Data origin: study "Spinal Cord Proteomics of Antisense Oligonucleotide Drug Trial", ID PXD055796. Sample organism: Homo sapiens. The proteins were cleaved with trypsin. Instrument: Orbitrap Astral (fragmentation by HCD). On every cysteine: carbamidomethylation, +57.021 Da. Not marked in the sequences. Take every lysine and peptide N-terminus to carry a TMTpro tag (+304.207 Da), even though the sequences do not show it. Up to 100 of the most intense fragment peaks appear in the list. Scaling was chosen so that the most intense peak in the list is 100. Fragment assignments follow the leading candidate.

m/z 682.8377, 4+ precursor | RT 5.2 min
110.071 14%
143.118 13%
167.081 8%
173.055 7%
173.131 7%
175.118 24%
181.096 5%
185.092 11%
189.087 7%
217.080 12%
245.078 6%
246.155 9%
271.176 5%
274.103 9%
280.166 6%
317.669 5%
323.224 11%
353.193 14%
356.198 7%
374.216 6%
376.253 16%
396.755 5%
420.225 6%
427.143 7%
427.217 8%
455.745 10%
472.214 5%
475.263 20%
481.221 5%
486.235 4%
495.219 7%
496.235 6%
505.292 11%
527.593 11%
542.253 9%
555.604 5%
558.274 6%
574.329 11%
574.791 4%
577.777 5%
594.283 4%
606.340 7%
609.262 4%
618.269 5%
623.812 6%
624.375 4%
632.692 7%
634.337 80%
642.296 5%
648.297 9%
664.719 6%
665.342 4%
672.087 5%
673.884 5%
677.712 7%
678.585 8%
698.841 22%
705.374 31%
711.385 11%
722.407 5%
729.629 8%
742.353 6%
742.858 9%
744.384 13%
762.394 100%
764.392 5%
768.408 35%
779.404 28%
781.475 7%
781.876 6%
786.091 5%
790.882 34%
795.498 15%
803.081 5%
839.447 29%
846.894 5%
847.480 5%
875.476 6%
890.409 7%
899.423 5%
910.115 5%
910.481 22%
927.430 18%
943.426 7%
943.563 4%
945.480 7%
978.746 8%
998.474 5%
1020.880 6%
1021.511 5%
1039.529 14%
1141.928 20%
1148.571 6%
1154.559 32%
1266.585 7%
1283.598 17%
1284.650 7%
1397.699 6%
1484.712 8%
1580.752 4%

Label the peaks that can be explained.
175.118 is y1 +R, 246.155 is y2 +A, 374.216 is y3 +Q, 475.263 is y4 +T, 574.329 is y5 +V, 711.385 is y6 +H, 356.198 is y6++, 768.408 is y7 +G, 839.447 is y8 +A, 420.225 is y8++, 910.481 is y9 +A, 455.745 is y9++, 1039.529 is y10 +E, 1154.559 is y11 +D, 577.777 is y11++, 1283.598 is y12 +E, 642.296 is y12++, 698.841 is y13++ +L, 742.353 is y14++ +S, 1580.752 is y15 +P, 790.882 is y15++, 527.593 is y15+++, 927.430 is y18++ +GDT, 376.253 is b1 +A, 505.292 is b2 +E, 634.337 is b3 +E, 705.374 is b4 +A, 762.394 is b5 +G, 875.476 is b6 +I, 1148.571 is b9 +GDT, 1021.511 is y10-H2O, 1266.585 is y12-NH3, 781.876 is y15-H2O++, 890.409 is y17-NH3++, 744.384 is b5-H2O, 606.340 is a3, 847.480 is a6, 678.585 is p-NH3++++, 910.115 is p+++, 167.081 is int(PS-H2O), 173.055 is int(GD), 185.092 is int(PS), 189.087 is int(DT-CO), 217.080 is int(DT), 245.078 is int(ED), 274.103 is int(GDT), 427.217 is int(PSLE), 110.071 is immonium H, 742.858 is y14++ iso1

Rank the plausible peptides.
AEEAGIGDTPSLEDEAAGHVTQAR
Certainty: 0.99

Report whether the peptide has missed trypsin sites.
No missed cleavages.